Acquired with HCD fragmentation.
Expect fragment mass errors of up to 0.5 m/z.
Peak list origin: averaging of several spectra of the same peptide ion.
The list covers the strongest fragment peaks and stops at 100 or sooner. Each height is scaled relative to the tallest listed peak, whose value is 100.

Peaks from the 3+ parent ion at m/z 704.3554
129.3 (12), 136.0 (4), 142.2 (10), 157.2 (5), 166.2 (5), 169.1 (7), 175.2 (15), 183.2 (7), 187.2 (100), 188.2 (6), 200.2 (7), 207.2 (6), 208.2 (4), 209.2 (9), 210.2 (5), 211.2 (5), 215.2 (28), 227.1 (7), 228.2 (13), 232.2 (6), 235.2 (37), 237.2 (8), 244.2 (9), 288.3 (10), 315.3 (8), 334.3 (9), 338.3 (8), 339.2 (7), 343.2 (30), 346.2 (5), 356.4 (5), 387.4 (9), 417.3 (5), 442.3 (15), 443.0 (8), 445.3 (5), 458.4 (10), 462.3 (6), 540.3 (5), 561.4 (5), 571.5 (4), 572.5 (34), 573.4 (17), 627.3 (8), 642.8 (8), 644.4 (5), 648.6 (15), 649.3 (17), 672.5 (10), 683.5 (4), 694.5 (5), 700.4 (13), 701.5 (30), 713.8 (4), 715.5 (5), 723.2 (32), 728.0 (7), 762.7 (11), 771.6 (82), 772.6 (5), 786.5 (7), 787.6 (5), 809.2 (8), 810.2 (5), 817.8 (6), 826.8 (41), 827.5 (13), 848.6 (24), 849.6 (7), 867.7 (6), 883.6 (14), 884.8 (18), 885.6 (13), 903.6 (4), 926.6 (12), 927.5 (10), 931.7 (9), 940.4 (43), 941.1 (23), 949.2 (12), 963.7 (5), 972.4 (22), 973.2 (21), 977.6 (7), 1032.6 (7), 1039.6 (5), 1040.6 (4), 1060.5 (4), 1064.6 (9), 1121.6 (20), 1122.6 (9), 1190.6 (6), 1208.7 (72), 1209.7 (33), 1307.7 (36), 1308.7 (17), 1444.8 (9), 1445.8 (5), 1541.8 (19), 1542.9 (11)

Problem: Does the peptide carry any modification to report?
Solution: No modifications to list.

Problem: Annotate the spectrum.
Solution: 157.2 is y1-H2O | 175.2 is y1 | 187.2 is a2 | 215.2 is b2 | 288.3 is y2 | 315.3 is a3 | 334.3 is b6(2+) | 343.2 is b3 | 387.4 is y3 | 442.3 is b4 | 458.4 is y4 | 561.4 is y10(2+) | 572.5 is y5 | 573.4 is y5 M+1 | 683.5 is y6-H2O | 701.5 is y6 | 723.2 is y13(2+) | 771.6 is y14(2+) | 786.5 is b7-H2O | 827.5 is b15(2+) | 848.6 is y7 | 849.6 is y7 M+1 | 903.6 is b8 | 949.2 is y17(2+) | 977.6 is y8 | 1064.6 is y9 | 1121.6 is y10 | 1122.6 is y10 M+1 | 1190.6 is y11-H2O | 1208.7 is y11 | 1209.7 is y11 M+1 | 1307.7 is y12 | 1308.7 is y12 M+1 | 1444.8 is y13 | 1445.8 is y13 M+1 | 1541.8 is y14 | 1542.9 is y14 M+1

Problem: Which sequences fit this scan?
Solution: DVQVQPHVSGSEFENAVLR (confident)

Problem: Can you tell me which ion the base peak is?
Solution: m/z 187.2 is a2: the first 2 residues (DV), charge 1+, minus CO.

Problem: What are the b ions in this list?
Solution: b2, b3, b4, b6, b8 and b15.